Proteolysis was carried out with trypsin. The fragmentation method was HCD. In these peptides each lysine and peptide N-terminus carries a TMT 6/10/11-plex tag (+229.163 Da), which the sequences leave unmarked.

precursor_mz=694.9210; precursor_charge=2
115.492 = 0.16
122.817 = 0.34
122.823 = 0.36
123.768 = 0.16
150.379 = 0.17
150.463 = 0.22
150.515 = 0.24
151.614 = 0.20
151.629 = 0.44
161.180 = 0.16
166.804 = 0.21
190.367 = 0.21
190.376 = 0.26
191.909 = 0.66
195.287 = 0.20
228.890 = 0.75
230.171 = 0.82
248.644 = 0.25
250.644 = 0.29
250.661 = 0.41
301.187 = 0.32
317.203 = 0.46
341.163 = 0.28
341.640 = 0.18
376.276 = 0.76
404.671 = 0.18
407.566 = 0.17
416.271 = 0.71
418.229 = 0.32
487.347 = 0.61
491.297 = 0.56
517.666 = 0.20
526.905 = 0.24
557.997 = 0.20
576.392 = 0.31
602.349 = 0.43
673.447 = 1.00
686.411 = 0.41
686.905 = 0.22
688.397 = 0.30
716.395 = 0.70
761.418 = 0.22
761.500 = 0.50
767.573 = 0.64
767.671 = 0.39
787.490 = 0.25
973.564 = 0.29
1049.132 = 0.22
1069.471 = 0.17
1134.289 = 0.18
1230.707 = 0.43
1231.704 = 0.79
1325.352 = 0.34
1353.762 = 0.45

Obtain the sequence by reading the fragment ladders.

A neutral mass of 1387.827 Da follows from the precursor at m/z 694.9210 with charge 2+.

For the y series, read from the C-terminus and start from water plus a proton (19.018):
y1 376.276: +357.258 = K(+229.16)
y3 576.392: +200.116 = perhaps L/I + S, or T + V (order unknown)
y4 673.447: +97.055 = P
y5 787.490: +114.043 = N
y6 973.564: +186.074 = W
Whole peptide (MH+) minus the last y ion: 415.27 = perhaps S + V, after taking off the terminal +229.16 (order unknown)

b ions read from the N-terminal end; the starting point is a proton (1.007):
b1 317.203: +316.196 = S with the terminal +229.16
b2 416.271: +99.068 = V
b3 602.349: +186.078 = W
b4 716.395: +114.046 = N

Sequence with mass gaps: SVWNP{200.116}K.

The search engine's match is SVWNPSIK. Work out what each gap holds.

The gap of 200.116 is SI, calculated 200.116.
Total: 1387.823 Da calculated, 1387.827 Da from the precursor.

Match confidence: 0.99
Fragment assignments:
mz,ion
230.171,whole tag
317.203,b1
376.276,y1
416.271,b2
576.392,y3
602.349,b3
673.447,y4
686.411,precursor-NH3++
688.397,a4
716.395,b4
787.490,y5
973.564,y6